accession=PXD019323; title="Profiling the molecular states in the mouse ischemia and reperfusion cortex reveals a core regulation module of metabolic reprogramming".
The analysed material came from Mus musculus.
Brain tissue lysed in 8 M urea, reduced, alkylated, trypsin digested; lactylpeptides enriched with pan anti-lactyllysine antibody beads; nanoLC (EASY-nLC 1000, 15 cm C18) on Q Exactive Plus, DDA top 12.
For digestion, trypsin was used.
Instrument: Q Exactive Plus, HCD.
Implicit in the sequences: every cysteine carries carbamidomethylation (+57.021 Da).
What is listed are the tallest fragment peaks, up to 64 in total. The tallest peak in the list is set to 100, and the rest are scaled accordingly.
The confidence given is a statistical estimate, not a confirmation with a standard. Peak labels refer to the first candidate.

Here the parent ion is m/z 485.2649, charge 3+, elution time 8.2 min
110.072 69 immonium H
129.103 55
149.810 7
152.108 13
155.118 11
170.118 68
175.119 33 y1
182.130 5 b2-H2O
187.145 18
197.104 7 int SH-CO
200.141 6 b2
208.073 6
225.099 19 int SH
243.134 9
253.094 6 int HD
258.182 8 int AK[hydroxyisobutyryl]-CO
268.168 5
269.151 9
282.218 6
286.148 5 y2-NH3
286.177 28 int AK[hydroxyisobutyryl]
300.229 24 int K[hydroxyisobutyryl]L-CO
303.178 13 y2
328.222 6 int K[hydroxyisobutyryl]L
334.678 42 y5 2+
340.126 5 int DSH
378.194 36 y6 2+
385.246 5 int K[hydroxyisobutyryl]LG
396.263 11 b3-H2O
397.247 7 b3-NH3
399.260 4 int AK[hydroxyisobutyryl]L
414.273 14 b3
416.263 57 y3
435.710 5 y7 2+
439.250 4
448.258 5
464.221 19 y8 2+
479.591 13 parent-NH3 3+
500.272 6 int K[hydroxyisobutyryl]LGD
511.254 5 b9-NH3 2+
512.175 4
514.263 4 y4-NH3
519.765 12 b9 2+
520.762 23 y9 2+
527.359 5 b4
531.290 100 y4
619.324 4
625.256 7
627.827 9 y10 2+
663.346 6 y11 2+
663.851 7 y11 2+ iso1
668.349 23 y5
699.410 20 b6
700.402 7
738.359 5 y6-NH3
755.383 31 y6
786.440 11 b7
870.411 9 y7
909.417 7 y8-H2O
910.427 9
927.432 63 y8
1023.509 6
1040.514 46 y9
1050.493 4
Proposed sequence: KAK[hydroxyisobutyryl]LGDSHDLQR
Estimated probability: 90%
Close rivals: none
Formula: C61H104N20O21; Error: +3.0 ppm; Intensity explained: 77%; Backbone bonds with an ion: 11 of 11; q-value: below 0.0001; From protein: Spectrin alpha chain, non-erythrocytic 1 (Sptan1, P16546); Location: 1332-1343; Taxon: Mus musculus; Residues the ladder does not order: none